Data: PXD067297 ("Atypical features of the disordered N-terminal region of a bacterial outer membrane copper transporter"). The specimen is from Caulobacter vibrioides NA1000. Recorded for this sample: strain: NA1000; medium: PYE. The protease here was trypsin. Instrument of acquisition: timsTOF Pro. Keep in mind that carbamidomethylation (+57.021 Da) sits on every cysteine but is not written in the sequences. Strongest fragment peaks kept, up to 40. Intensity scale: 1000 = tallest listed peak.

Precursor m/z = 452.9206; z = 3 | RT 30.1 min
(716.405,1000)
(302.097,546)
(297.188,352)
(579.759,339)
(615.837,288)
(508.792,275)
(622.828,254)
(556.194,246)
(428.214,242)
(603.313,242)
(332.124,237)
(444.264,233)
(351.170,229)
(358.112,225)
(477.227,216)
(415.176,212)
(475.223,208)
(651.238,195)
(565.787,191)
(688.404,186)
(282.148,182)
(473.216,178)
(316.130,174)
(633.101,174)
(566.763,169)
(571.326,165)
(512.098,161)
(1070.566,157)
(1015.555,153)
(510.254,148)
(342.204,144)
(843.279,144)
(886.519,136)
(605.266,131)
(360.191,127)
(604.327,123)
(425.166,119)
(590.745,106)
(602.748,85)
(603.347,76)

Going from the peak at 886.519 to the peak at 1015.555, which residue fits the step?
For a gap of 129.036, the match is glutamate (E), with residue mass 129.043.

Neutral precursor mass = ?
1355.740 Da, from (m/z − 1.00728) × 3.

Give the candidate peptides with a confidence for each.
LLDEGLLKDNAR [99%]

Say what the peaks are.
302.097 (int. DEG) | 342.204 (b(3)) | 475.223 (y(4)) | 510.254 (b(5)-H2O) | 565.787 (y(10)++) | 603.313 (y(5)) | 716.405 (y(6)) | 886.519 (y(8)) | 1015.555 (y(9))

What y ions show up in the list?
y4, y5, y6, y8, y9 and y10.

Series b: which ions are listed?
b3.

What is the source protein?
Patatin-like phospholipase (CCNA_03494, A0A0H3CD81), residues 274 to 285.

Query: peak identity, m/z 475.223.
m/z 475.223 = y(4); the last 4 residues (DNAR), charge 1+.